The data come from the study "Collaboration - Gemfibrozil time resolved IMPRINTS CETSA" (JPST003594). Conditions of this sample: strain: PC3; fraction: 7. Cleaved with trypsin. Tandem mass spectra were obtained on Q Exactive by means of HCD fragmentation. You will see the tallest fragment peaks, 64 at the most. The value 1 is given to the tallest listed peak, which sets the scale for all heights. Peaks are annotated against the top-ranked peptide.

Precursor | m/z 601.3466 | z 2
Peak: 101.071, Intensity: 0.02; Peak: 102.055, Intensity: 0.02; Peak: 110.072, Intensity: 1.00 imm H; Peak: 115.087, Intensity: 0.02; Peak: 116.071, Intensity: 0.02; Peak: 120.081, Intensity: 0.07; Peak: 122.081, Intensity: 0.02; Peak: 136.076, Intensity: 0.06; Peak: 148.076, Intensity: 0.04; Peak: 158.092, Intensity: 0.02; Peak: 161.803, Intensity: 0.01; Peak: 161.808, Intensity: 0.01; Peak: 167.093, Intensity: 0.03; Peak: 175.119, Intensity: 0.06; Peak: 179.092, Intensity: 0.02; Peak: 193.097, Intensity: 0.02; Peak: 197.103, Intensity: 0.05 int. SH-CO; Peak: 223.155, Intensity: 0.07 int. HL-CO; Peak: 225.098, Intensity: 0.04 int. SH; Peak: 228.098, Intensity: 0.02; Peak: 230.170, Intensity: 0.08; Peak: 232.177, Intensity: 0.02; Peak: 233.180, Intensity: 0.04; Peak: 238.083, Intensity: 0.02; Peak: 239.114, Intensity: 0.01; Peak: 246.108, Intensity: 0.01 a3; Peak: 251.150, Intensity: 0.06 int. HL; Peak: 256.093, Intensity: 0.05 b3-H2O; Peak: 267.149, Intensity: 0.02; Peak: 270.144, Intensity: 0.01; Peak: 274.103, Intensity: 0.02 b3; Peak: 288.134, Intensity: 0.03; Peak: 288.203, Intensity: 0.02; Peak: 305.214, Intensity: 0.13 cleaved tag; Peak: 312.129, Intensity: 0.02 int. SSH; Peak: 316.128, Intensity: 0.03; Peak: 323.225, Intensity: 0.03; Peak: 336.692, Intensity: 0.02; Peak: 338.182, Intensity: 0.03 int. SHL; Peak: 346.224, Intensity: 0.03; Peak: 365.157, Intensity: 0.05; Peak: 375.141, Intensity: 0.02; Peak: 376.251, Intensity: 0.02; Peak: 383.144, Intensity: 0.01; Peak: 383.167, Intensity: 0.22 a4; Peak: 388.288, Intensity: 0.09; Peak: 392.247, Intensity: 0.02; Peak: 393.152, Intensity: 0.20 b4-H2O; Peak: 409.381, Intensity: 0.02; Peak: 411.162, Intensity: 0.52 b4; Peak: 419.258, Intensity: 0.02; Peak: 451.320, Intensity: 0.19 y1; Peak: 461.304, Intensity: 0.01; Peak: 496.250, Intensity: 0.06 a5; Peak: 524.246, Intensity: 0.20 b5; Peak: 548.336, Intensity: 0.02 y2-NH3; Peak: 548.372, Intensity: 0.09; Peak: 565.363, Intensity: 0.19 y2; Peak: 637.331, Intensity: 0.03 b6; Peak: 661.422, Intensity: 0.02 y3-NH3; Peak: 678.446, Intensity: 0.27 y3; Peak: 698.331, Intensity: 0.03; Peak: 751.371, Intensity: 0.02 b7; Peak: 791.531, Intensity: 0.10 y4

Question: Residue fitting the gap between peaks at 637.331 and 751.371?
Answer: The peaks are 114.040 apart, matching asparagine (N) with residue mass 114.043.

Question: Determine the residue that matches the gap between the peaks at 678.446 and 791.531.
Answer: Gap: 113.085 | Match: leucine or isoleucine (L/I) | Residue mass: 113.084

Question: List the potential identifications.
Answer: [+42.0106]-GSSHLLNK[+304.2071] (confidence 99%)

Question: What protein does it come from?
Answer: C-terminal-binding protein 1 (CTBP1, Q13363), residues 2 to 9.

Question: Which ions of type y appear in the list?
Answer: y1, y2, y3 and y4.

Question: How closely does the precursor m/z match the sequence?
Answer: Theoretical m/z = 601.3466, thus error = -0.1 ppm.

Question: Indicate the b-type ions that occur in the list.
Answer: b3, b4, b5, b6 and b7.